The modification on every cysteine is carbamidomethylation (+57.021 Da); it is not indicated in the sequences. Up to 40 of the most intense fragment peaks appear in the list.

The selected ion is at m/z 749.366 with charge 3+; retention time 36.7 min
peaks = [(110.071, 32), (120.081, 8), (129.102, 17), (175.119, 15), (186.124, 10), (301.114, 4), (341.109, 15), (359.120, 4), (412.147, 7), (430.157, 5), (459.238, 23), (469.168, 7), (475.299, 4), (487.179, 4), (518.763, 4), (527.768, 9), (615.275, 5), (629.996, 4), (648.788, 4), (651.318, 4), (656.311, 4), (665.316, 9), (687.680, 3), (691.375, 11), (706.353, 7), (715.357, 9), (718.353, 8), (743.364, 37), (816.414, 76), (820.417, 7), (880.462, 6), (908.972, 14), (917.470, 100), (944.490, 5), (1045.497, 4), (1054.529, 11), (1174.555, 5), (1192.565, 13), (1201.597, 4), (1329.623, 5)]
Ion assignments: {"917.470": "y(8)", "816.414": "y(14)++", "743.364": "parent-H2O+++", "110.071": "immonium H", "459.238": "y(8)++", "341.109": "b(4)-H2O", "175.119": "y(1)", "908.972": "y(16)++", "1192.565": "b(12)", "691.375": "y(6)", "1054.529": "y(9)", "186.124": "internal-GK", "527.768": "y(9)++", "715.357": "internal-PVSFFH", "665.316": "b(13)++", "718.353": "y(12)++", "120.081": "immonium F", "469.168": "b(6)-H2O", "706.353": "y(20)+++", "820.417": "y(7)", "412.147": "b(5)-H2O", "880.462": "y(15)++", "944.490": "y(17)++", "615.275": "b(7)", "1329.623": "b(13)", "1174.555": "b(12)-H2O", "430.157": "b(5)", "359.120": "b(4)", "1045.497": "b(11)", "475.299": "y(4)", "656.311": "b(13)-H2O++", "1201.597": "y(10)", "487.179": "b(6)", "301.114": "internal-GGDA", "518.763": "y(9)-H2O++"}
Candidates:
1) EGGDAGKPVSFFHPESETAKR, 0.99
Modifications: none | Calculated mass: 2245.0764 Da | Explained intensity: 94% | From protein: Iron-sulfur cluster carrier protein (SMUL_2402, A0AA86AQ77) | Residues: 312-332 | Species: Sulfurospirillum multivorans | Neutral mass: 2245.076 Da | Residues the ladder does not order: G2-D4, P8-V9, S10-F11, S16-E17, T18-K20

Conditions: Species in the dataset: Sulfurospirillum multivorans and Sulfurospirillum cavolei NBRC 109482. Experimental condition: material: cells; extract: crude extract, short SDS gel cleanup. Proteolytic enzyme: trypsin. The mass spectrometer used was Orbitrap Fusion, with HCD as the fragmentation method.